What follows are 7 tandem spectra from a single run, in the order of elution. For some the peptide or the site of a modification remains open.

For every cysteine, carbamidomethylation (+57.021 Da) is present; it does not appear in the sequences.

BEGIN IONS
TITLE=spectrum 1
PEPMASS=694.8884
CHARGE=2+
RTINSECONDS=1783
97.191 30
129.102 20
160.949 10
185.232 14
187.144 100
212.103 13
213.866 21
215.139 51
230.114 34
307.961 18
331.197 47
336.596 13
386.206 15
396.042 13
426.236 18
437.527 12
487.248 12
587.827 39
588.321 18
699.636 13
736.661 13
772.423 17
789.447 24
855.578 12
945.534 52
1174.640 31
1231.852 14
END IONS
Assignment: TITQGVQTTKPSK [85%]
Modified residues: none; Mass error: -3.5 ppm; Explained intensity: 68%; Measured neutral mass: 1387.762 Da; Residues the ladder does not order: T1-I2, T3-Q4, G5-V6, Q7-K10, P11-K13
What each peak is:
129.102 y(1)-H2O
187.144 a(2)
212.103 TQ-H2O internal
215.139 b(2)
230.114 TQ internal
331.197 y(3)
386.206 TQGV internal
426.236 b(4)-H2O
587.827 y(11)++
772.423 y(7)-NH3
789.447 y(7)
945.534 y(9)
1174.640 y(11)

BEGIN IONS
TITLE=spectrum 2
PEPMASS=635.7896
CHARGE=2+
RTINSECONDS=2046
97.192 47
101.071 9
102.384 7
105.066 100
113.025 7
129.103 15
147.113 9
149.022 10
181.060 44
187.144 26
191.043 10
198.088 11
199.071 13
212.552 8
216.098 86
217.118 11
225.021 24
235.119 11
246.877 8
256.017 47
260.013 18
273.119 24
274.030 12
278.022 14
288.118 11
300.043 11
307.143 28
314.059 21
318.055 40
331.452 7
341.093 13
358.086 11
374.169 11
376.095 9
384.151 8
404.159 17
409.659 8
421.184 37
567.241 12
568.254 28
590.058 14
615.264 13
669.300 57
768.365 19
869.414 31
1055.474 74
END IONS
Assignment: SQGETVTFNCK [75%]
Measured neutral mass: 1269.565 Da
What each peak is:
101.071 Imm-Q
129.103 y(1)-H2O
147.113 y(1)
198.088 b(2)-H2O
199.071 b(2)-NH3
216.098 b(2)
273.119 b(3)
288.118 GET internal
307.143 y(2)
384.151 b(4)-H2O
404.159 y(3)-NH3
421.184 y(3)
568.254 y(4)
669.300 y(5)
768.365 y(6)
869.414 y(7)
1055.474 y(9)

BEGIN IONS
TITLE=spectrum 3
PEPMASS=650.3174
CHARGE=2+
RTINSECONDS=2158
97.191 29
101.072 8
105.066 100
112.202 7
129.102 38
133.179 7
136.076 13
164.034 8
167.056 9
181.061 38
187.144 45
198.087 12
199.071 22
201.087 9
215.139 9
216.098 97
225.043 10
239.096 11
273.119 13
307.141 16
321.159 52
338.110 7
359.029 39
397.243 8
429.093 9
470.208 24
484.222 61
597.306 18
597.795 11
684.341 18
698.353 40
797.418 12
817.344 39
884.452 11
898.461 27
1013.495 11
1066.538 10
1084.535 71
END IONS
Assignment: SQGETLTIYCK [75%]
Measured neutral mass: 1298.620 Da
What each peak is:
101.072 Imm-Q
129.102 y(1)-H2O
136.076 Imm-Y
198.087 b(2)-H2O
199.071 b(2)-NH3
216.098 b(2)
273.119 b(3)
307.141 y(2)
470.208 y(3)
597.795 y(10)-H2O++
684.341 y(5)
797.418 y(6)
898.461 y(7)
1066.538 y(9)-H2O
1084.535 y(9)

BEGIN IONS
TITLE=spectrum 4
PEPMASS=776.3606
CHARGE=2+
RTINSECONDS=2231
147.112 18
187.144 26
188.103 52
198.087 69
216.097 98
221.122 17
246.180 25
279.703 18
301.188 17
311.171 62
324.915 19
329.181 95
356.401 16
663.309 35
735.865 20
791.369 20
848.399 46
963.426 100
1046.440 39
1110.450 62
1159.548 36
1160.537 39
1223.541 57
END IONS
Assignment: NTILM(ox)N(deam)GQCQEVK [99%]
Modified residues: oxidation on M5 and deamidation on N6; Mass error: -0.1 ppm; Explained intensity: 77%; Measured neutral mass: 1550.707 Da; Residues the ladder does not order: N1-T2, C9-E11
What each peak is:
147.112 y(1)
188.103 a(2)
198.087 b(2)-H2O
216.097 b(2)
246.180 y(2)
301.188 a(3)
311.171 b(3)-H2O
329.181 b(3)
663.309 y(5)
791.369 y(6)
848.399 y(7)
963.426 y(8)
1110.450 y(9)
1223.541 y(10)

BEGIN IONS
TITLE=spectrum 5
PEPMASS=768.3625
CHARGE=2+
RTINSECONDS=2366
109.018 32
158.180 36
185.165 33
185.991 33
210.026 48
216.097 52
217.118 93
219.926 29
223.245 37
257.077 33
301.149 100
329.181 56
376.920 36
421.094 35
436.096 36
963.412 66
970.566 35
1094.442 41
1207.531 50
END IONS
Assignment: NTILMN(deam)GQCQEVK [75%]
Measured neutral mass: 1534.710 Da
What each peak is:
216.097 b(2)
329.181 b(3)
963.412 y(8)
1094.442 y(9)
1207.531 y(10)

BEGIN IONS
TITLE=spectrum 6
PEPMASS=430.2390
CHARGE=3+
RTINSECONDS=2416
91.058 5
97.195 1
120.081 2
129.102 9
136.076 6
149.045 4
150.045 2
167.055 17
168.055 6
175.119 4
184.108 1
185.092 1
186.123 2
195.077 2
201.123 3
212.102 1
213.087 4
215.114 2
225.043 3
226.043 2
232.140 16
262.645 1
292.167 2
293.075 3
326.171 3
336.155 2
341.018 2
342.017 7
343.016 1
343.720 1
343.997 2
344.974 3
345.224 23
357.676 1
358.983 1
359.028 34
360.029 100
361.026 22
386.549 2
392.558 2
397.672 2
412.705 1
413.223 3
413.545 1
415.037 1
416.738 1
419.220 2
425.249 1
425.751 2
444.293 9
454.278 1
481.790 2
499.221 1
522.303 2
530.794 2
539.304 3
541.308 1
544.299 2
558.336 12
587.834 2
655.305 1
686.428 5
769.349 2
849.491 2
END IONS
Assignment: NPDLYKNVLGR [99%]
Modified residues: none; Mass error: +1.3 ppm; Explained intensity: 27%; Measured neutral mass: 1287.695 Da; Termini: one end was not made by the enzyme; Residues the ladder does not order: none
What each peak is:
136.076 Imm-Y
175.119 y(1)
184.108 a(2)
195.077 b(2)-NH3
212.102 b(2)
215.114 y(2)-NH3
232.140 y(2)
326.171 PDL internal
343.720 y(6)++
345.224 y(3)
357.676 b(6)-NH3++
416.738 y(7)-NH3++
425.249 y(7)++
444.293 y(4)
481.790 y(8)++
530.794 y(9)-NH3++
539.304 y(9)++
541.308 y(5)-NH3
558.336 y(5)
587.834 y(10)++
686.428 y(6)
849.491 y(7)

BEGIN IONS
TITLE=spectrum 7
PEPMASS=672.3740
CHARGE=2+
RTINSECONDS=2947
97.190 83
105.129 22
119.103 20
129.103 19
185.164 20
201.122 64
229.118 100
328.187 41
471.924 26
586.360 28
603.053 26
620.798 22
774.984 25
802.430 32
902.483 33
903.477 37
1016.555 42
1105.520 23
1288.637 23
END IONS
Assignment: DIVLTQ(deam)SPASLAK [45%]; alternatively DIVITQ(deam)SPASLAK [45%]
Measured neutral mass: 1342.733 Da
What each peak is, taking the likeliest candidate:
129.103 y(1)-H2O
201.122 a(2)
229.118 b(2)
328.187 b(3)
586.360 y(6)
802.430 y(8)
903.477 y(9)
1016.555 y(10)

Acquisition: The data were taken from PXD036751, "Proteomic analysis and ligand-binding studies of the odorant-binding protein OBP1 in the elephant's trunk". In terms of species, the sample is from Loxodonta africana. Digest: trypsin. These are HCD spectra acquired on Q Exactive Plus.